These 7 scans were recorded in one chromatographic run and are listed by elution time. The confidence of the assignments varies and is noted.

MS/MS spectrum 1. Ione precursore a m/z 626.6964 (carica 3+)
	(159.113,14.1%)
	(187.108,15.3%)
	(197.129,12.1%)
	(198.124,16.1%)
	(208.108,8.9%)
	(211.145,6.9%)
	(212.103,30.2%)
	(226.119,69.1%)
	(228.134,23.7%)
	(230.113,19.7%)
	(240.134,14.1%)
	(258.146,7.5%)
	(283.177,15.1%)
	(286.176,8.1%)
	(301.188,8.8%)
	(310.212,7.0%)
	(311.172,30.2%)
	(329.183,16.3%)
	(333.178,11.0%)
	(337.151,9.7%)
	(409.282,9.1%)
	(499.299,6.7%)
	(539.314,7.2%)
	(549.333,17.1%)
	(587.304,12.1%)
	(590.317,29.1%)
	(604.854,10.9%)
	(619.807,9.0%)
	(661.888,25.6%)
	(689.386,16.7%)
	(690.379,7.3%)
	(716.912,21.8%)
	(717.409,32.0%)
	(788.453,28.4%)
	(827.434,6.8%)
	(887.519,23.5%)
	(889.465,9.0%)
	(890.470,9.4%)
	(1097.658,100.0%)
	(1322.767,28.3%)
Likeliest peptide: AASVVQPQPLVVVKEEK[Carbamidomethyl]
Estimated probability: 30%
Alternative assignments: AASVVQPQPLVVVKEE[Carbamidomethyl]K (prob. 25%); AASVVQPQPLVVVK[Carbamidomethyl]EEK (prob. 10%); AASVVQPQPLVVVKE[Carbamidomethyl]EK (prob. 10%); another sequence or form (prob. 25%)
Measured neutral mass: 1877.067 Da
Interpreted peaks (first sequence): {"y1-NH3": 187.108, "int QP-CO": 198.124, "int PL": 211.145, "b3-H2O": 212.103, "int QP": 226.119, "int VQ": 228.134, "b3": 230.113, "int KE-H2O": 240.134, "int KE": 258.146, "int SVV": 286.176, "a4": 301.188, "int PLV": 310.212, "b4-H2O": 311.172, "b4": 329.183, "y2": 333.178, "int PLVV": 409.282, "y9(2+)": 549.333, "y4": 590.317, "y10-NH3(2+)": 604.854, "y11(2+)": 661.888, "y5": 689.386, "y12-H2O(2+)": 716.912, "y12-NH3(2+)": 717.409, "y6": 788.453, "y7": 887.519, "y9": 1097.658, "y11": 1322.767}

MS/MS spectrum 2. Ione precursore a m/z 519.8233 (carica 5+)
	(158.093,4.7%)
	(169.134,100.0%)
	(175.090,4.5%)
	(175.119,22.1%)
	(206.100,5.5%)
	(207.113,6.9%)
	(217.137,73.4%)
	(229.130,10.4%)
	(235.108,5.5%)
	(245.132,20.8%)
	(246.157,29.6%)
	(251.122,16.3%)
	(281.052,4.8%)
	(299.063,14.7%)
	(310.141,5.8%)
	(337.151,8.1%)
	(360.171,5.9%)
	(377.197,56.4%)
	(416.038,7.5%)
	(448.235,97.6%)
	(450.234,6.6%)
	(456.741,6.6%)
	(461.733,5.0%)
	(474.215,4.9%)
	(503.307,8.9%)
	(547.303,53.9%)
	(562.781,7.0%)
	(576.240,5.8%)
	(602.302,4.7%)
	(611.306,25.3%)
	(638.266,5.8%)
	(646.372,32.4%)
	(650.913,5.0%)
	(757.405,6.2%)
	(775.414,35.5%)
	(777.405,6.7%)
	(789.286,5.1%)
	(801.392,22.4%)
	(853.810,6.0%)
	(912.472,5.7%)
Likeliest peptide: unassigned
Measured neutral mass: 2594.080 Da

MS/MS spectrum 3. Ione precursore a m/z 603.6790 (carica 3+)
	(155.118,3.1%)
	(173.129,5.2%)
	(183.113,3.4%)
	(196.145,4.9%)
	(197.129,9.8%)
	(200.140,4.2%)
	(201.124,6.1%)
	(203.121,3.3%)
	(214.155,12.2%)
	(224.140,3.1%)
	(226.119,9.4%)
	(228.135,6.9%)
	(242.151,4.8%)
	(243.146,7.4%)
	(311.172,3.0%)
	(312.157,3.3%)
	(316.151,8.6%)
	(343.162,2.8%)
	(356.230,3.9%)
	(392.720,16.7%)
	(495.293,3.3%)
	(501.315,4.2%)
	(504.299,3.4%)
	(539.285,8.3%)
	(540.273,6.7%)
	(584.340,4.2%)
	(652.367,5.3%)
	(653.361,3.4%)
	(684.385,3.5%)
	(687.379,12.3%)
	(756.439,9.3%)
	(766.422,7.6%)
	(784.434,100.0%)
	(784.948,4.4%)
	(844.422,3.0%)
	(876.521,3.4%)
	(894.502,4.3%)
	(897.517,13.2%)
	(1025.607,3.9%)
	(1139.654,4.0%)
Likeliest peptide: QLSLDINKLPGEK[Formyl]LGR
Estimated probability: 90%
Molecular formula: C79H137N23O25
Measured neutral mass: 1808.015 Da
Residues the ladder does not order: Q1-L2, S3-L4, D5-I6, N7-K8, G11-E12, K13-R16
Interpreted peaks: {"int LS-CO": 173.129, "int LS-H2O": 183.113, "int IN-CO": 200.140, "int LS": 201.124, "a2": 214.155, "b2-H2O": 224.140, "int IN": 228.135, "b2": 242.151, "int NK": 243.146, "b3-H2O": 311.172, "b3-NH3": 312.157, "int SLD": 316.151, "int DIN": 343.162, "int INK": 356.230, "y7(2+)": 392.720, "y4": 501.315, "b9-H2O(2+)": 504.299, "b5-H2O": 539.285, "b6-H2O": 652.367, "y12(2+)": 684.385, "y6": 687.379, "b8-H2O": 894.502, "y8": 897.517, "b9": 1025.607, "y10": 1139.654}

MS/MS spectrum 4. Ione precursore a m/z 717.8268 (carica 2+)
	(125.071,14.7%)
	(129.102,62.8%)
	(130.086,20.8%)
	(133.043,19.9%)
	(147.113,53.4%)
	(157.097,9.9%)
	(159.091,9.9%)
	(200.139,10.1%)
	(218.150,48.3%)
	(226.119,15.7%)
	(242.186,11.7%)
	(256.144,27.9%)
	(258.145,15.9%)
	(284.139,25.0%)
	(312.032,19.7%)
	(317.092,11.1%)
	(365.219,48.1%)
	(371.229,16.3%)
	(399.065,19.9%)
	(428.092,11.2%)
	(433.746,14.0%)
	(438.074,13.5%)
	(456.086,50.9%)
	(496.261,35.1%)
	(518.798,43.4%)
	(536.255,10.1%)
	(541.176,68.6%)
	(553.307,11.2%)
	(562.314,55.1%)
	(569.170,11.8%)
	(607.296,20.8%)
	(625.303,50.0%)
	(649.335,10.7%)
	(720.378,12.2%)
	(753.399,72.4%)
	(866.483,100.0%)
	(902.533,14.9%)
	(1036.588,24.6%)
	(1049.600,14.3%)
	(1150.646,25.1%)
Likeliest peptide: C[Trioxidation]C[Carbamidomethyl]SGILKEMFAK
Estimated probability: 90%
Molecular formula: C59H99N15O20S3
From protein: Bromodomain-containing protein 4 (BRD4, O60885)
Measured neutral mass: 1433.639 Da
Residues the ladder does not order: C1-C2
Interpreted peaks: {"y1-H2O": 129.102, "y1-NH3": 130.086, "immonium C(cam)": 133.043, "y1": 147.113, "y2-H2O": 200.139, "y2": 218.150, "int LK": 242.186, "int KE": 258.145, "b2": 312.032, "y3": 365.219, "int LKE": 371.229, "b3": 399.065, "a4": 428.092, "y7(2+)": 433.746, "b4-H2O": 438.074, "b4": 456.086, "y4": 496.261, "y9(2+)": 518.798, "int KEMF": 536.255, "a5": 541.176, "y10-H2O(2+)": 553.307, "y10(2+)": 562.314, "b5": 569.170, "y5-H2O": 607.296, "y5": 625.303, "y6": 753.399, "y7": 866.483, "y9": 1036.588}

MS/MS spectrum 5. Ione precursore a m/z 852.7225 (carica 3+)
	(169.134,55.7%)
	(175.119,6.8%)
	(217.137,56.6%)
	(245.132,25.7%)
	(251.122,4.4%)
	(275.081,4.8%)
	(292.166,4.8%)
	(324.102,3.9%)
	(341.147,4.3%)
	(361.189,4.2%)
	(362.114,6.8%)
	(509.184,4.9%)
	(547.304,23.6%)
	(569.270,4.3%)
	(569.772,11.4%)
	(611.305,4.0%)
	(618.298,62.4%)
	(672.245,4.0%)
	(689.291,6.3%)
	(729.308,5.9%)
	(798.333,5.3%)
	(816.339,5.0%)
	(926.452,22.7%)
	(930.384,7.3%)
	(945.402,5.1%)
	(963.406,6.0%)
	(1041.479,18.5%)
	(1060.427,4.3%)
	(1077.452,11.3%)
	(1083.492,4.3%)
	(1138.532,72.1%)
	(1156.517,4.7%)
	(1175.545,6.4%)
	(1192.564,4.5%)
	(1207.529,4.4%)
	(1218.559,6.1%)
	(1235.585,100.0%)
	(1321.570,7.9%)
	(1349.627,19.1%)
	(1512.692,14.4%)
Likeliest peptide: unidentified
Measured neutral mass: 2555.146 Da

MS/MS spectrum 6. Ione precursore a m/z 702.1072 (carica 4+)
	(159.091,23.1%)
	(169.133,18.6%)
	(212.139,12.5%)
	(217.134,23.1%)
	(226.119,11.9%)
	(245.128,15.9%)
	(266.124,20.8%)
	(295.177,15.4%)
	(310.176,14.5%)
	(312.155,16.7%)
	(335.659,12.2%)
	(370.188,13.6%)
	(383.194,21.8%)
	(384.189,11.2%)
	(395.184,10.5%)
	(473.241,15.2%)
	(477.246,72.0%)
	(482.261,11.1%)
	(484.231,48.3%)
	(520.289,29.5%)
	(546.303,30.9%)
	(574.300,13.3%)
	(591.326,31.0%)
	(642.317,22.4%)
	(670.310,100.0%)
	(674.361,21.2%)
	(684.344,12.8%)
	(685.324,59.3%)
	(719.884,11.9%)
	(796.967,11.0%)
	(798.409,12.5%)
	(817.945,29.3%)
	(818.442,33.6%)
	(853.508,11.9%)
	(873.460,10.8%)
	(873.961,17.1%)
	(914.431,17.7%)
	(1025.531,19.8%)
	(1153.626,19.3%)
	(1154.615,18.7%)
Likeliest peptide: HQFAWPFQQ[Deamidated]PVDAVKLNLPDYYK
Estimated probability: 50%
Alternative assignments: HQFAWPFQ[Deamidated]QPVDAVKLNLPDYYK (prob. 45%)
From protein: Bromodomain-containing protein 4 (BRD4, O60885)
Measured neutral mass: 2804.400 Da
Interpreted peaks (first sequence): {"immonium W": 159.091, "int PF-CO": 217.134, "int PF": 245.128, "b2": 266.124, "y2": 310.176, "int PVD": 312.155, "b5(2+)": 335.659, "int PVDA": 383.194, "b6(2+)": 384.189, "b3-H2O": 395.184, "y3": 473.241, "int PVDAV": 482.261, "b4": 484.231, "a5": 642.317, "b5": 670.310, "y5": 685.324, "y12(2+)": 719.884, "y6": 798.409, "y14(2+)": 817.945, "y14(2+) 13C": 818.442, "y15-H2O(2+)": 873.460, "y15-NH3(2+)": 873.961, "b7": 914.431, "y8": 1025.531, "y9": 1153.626}

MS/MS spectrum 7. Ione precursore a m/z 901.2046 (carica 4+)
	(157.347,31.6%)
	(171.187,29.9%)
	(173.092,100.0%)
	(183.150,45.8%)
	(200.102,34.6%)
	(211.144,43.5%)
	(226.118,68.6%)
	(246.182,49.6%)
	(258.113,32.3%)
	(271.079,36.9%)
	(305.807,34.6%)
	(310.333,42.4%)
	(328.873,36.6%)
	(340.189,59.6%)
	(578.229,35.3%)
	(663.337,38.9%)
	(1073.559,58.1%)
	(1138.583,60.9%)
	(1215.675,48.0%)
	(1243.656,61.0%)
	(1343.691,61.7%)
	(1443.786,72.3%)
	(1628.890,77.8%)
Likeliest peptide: TAAQKAQEAC[Carbamidomethyl]GPLEMDSALSVVQNLEKDLQEVK isolated at M+1
Estimated probability: 60%
Alternative assignments: another sequence or form (prob. 40%)
Measured neutral mass: 3600.789 Da (M+1 peak)
Interpreted peaks: {"b2": 173.092, "b3-H2O": 226.118, "y2": 246.182, "int PLE": 340.189, "y19(2+)": 1073.559, "y14": 1628.890}

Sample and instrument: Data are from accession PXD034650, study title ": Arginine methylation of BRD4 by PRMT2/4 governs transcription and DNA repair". This sample is of Homo sapiens origin. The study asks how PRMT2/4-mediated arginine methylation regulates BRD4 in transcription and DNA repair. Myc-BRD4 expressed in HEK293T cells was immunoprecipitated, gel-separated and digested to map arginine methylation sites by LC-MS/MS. Sample details: strain: HEK293T; material: Myc-BRD4 immunoprecipitate gel band; genotype: overexpression of Myc-BRD4. Digestion: trypsin. These are HCD spectra acquired on Orbitrap Fusion Lumos.